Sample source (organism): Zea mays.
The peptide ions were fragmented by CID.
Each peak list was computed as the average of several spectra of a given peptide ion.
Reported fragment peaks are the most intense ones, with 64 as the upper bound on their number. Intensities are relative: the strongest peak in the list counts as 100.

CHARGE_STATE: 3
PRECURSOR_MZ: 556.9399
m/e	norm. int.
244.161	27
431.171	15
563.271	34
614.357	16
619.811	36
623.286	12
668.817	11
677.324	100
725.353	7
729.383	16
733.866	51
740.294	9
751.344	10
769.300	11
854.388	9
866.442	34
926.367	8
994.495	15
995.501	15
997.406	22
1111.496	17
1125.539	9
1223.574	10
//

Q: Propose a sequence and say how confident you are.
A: DSLDIMQHDWALPK
Chance of being right: 99%

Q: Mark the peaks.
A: y2 at 244.161; b4 at 431.171; y9 2+ at 563.271; y5 at 614.357; y10 2+ at 619.811; y11-NH3 2+ at 668.817; y11 2+ at 677.324; y12-NH3 2+ at 725.353; y6 at 729.383; y12 2+ at 733.866; y7 at 866.442; y8 at 994.495; y8 isotope at 995.501; y9 at 1125.539

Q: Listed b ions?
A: b4.

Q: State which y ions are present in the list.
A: y2, y5, y6, y7, y8, y9, y10, y11 and y12.

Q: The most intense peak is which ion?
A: The m/z 677.324 peak is y11 2+, meaning the last 11 residues (DIMQHDWALPK), charge 2+.

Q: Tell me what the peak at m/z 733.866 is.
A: Identity of m/z 733.866: y12 2+ - the last 12 residues (LDIMQHDWALPK), charge 2+.